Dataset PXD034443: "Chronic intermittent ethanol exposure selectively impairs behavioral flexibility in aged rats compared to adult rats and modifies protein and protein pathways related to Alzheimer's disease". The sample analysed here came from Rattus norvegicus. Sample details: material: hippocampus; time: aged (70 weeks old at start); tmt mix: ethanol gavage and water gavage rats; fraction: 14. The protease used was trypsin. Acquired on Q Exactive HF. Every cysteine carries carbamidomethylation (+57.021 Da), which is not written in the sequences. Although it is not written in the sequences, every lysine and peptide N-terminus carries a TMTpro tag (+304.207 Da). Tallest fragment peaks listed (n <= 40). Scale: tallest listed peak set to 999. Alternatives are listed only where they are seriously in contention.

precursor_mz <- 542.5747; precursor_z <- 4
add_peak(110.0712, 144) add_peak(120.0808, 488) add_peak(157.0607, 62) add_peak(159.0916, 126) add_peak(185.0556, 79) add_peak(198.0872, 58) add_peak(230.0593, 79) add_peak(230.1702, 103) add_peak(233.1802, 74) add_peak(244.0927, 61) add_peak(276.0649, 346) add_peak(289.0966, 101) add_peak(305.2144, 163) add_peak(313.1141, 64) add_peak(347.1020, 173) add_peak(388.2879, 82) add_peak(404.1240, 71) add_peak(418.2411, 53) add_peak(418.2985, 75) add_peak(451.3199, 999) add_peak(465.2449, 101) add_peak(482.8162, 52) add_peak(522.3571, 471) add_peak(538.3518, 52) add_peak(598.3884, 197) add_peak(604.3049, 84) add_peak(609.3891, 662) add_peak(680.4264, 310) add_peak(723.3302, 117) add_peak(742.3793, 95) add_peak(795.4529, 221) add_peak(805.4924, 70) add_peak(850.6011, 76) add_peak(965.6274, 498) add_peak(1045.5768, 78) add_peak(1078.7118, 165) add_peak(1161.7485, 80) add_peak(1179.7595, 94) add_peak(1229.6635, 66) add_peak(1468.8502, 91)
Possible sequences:
1. LKDLTSSDTFK [99%]
Mods: only the fixed ones
Chemical formula: C79[13C]21H166N16[15N]6O29
Share of listed intensity explained: 42%
Neutral mass: 2166.270 Da
Peak annotations: y1 451.32, b3 965.63, F immonium 120.08, y2 598.39, b4 1078.71, whole tag 305.21, b5 1179.76, b8 1468.85, b5-H2O 1161.75, b2 850.60, b1 418.30